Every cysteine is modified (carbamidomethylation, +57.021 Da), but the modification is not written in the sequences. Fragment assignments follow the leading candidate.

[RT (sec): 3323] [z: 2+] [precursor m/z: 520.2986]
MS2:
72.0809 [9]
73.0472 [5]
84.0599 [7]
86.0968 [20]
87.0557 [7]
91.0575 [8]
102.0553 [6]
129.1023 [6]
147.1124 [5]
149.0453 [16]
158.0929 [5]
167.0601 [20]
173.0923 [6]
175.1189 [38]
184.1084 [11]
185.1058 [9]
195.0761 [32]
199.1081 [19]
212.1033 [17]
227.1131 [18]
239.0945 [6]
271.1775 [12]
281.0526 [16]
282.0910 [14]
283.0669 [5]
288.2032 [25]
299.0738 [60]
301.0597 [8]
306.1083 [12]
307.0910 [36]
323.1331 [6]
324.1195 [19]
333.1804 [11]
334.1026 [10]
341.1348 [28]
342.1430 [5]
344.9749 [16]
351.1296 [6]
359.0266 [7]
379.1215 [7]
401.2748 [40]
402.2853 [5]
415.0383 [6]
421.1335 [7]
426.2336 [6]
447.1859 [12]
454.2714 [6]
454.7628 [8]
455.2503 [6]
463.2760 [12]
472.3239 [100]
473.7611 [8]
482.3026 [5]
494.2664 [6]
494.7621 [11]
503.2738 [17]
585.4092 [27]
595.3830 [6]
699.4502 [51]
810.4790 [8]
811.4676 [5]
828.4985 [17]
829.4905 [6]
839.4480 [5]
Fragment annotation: 175.1189 = y_1, 288.2032 = y_2, 472.3239 = y_4, 585.4092 = y_5, 699.4502 = y_6, 828.4985 = y_7, 463.2760 = y_8++, 212.1033 = b_2, 158.0929 = y_1-NH3, 271.1775 = y_2-NH3, 810.4790 = y_7-H2O, 811.4676 = y_7-NH3, 454.2714 = y_8-H2O++, 454.7628 = y_8-NH3++, 195.0761 = b_2-NH3, 323.1331 = b_3-H2O, 324.1195 = b_3-NH3, 87.0557 = a_1, 184.1084 = a_2, 86.0968 = imm L/I, 102.0553 = imm E
ID: NPENIAILR
Confidence: 0.99
Chemical formula: C45H78N14O14
Theoretical neutral mass: 1038.5822 Da
Mass error: +0.4 ppm
Share of listed intensity explained: 45%
Backbone bonds with an ion: 7 of 8
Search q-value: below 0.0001
Order taken from the database: A6-I7

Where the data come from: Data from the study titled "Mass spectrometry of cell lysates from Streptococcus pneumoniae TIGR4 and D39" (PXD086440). The study covers Streptococcus pneumoniae TIGR4 and Streptococcus pneumoniae D39. Experimental condition: strain: TIGR4; genotype: wild type; material: cell lysate; extract: size-exclusion fractions 4-5, >10 kDa, SDS-PAGE band. The sample was digested using trypsin. For these measurements the instrument was Q Exactive HF.